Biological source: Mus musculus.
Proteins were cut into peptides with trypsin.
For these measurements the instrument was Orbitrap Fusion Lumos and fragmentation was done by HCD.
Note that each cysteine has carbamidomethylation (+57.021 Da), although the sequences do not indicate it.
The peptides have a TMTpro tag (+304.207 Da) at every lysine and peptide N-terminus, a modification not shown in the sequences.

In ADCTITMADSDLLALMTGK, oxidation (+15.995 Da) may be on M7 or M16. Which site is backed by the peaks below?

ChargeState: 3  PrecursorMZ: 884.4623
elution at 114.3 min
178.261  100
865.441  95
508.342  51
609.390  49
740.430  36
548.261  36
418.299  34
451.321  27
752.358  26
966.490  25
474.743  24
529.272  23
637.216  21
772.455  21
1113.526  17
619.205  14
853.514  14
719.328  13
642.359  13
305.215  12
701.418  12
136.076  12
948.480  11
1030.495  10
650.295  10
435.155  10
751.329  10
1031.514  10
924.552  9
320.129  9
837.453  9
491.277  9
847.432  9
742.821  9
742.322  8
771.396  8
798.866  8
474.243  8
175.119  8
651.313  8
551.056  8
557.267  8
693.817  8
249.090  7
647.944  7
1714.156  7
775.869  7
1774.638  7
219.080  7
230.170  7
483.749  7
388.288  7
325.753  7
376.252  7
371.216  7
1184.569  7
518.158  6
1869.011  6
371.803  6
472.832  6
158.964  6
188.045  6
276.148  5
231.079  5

The modification is placed on M7, which gives ADCTITM(ox)ADSDLLALMTGK. Supporting ion data: y4 at 740.430, y5 at 853.514 and b7 at 1113.526. Fit: M7, not M16.

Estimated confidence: 99%
Fragment matches:
mz,ion
305.215,whole tag
320.129,internal TM(ox)A
376.252,b1
435.155,internal TM(ox)AD
451.321,y1
491.277,b2
508.342,y2
609.390,y3
651.313,b3
740.430,y4
752.358,b4
837.453,a5
847.432,b5-H2O
853.514,y5
865.441,b5
924.552,y6
948.480,b6-H2O
966.490,b6
1113.526,b7
1184.569,b8